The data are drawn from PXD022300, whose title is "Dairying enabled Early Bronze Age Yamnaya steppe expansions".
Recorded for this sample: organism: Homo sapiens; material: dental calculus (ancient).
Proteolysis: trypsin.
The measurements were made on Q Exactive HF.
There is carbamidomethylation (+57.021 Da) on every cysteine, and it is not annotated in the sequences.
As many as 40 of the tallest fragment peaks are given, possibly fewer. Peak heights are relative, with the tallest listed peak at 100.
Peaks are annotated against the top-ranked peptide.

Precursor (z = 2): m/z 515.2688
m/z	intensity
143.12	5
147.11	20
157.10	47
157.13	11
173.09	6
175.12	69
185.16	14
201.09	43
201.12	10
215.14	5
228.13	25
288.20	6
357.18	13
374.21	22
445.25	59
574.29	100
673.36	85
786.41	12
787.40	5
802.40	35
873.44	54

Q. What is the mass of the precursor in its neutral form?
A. A neutral mass of 1028.523 Da follows from (m/z − 1.00728) × 2.

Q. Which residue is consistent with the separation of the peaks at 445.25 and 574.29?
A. They sit 129.04 apart, and that matches glutamate (E) (residue mass 129.04).

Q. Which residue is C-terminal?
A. R = arginine.

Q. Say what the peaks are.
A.
574.29	y6
673.36	y7
175.12	y1
445.25	y5
873.44	y9
157.10	b2
201.09	int(AE)
802.40	y8
228.13	b3
374.21	y4
357.18	b4
173.09	int(AE-CO)

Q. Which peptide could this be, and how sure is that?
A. GVAEVEAGAAR (confidence 99%)